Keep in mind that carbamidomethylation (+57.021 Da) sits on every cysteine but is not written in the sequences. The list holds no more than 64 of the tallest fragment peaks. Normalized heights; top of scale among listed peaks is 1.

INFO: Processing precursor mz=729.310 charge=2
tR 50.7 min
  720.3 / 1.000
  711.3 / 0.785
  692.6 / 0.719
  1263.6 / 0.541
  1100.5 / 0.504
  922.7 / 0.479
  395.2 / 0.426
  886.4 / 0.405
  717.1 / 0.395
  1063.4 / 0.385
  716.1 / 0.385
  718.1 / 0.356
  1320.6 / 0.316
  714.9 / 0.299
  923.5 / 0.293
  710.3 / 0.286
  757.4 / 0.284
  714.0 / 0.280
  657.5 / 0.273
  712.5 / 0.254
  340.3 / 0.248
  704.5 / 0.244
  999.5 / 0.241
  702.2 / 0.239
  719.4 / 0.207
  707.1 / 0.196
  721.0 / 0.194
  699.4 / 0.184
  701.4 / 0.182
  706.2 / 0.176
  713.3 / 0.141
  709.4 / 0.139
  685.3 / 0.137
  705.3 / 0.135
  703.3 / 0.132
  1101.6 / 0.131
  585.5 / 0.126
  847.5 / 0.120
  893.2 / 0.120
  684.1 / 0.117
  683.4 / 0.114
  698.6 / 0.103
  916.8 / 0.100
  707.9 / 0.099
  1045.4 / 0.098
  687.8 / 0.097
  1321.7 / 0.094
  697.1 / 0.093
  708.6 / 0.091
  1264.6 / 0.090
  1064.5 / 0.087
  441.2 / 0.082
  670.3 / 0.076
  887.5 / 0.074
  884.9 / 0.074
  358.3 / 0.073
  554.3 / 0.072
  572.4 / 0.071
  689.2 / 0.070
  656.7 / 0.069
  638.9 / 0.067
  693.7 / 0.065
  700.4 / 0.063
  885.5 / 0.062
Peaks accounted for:
ion	m/z
b3	358.3
y3	395.2
b4-H2O	441.2
b5-H2O	554.3
b5	572.4
y5	670.3
b6-H2O	683.4
b6	701.4
precursor-H2O(2+)	720.3
y6	757.4
y7	886.4
y7 isotope	887.5
y8	999.5
b9-H2O	1045.4
b9	1063.4
b9 isotope	1064.5
y9	1100.5
y9 isotope	1101.6
y10	1263.6
y10 isotope	1264.6
y11	1320.6
y11 isotope	1321.7
Assignment: HGYTIESCDYGR, 99%
Molecular formula: C61H88N18O22S; Calculated monoisotopic mass: 1456.6041 Da; Backbone bonds with an ion: 8 of 11; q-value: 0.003; Protein's organism: Saccharomyces cerevisiae; Precursor neutral mass: 1456.605 Da; Order not fixed by the main ion series: C8-D9, Y10-R12

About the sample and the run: The sample comes from Saccharomyces cerevisiae. The study looks for older proteins that are asymmetrically kept by budding yeast mother cells during division. Cells were synchronized in G1 with alpha-factor mating pheromone, then grown through one cycle while newly made proteins were labelled with a stable isotope amino acid. Mother and daughter cells were then separated and analysed in three datasets, each split into fractions. Sample conditions: material: daughter cells; treatment: alpha-factor synchronization; time: one cell cycle after G1 release; fraction: fraction 7. The protein sample was treated with trypsin for digestion. The mass spectrometer used for acquisition was LTQ Orbitrap. Fragment m/z values are accurate only to about 0.5.